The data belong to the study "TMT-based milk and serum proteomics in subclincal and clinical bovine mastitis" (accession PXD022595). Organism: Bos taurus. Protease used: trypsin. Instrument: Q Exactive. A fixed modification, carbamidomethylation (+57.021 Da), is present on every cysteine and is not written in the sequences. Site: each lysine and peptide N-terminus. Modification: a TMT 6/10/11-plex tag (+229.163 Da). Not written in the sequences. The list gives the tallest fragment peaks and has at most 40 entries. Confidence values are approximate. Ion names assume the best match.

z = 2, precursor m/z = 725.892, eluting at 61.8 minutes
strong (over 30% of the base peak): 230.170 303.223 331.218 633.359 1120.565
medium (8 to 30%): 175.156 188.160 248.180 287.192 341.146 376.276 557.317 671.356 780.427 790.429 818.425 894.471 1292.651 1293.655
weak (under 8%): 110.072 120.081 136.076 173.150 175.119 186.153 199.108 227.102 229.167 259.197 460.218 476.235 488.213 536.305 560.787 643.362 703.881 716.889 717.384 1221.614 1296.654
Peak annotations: 376.276 [y1] | 536.305 [y2] | 633.359 [y3] | 780.427 [y4] | 894.471 [y5] | 1120.565 [y7] | 560.787 [y7(2+)] | 331.218 [b1] | 557.317 [b3] | 671.356 [b4] | 818.425 [b5] | 303.223 [a1] | 643.362 [a4] | 790.429 [a5] | 716.889 [precursor-H2O(2+)] | 717.384 [precursor-NH3(2+)] | 199.108 [int PE-CO] | 227.102 [int PE] | 341.146 [int PEN] | 488.213 [int PENF] | 120.081 [F immonium] | 230.170 [whole tag]
Ranked matches:
#1 TPENFPCK, probability 99%
Mods: only the fixed ones | Elemental formula: C59[13C]8H105N13[15N]2O18S | Measured neutral mass: 1449.769 Da | Stretches of unproven order: P2-E3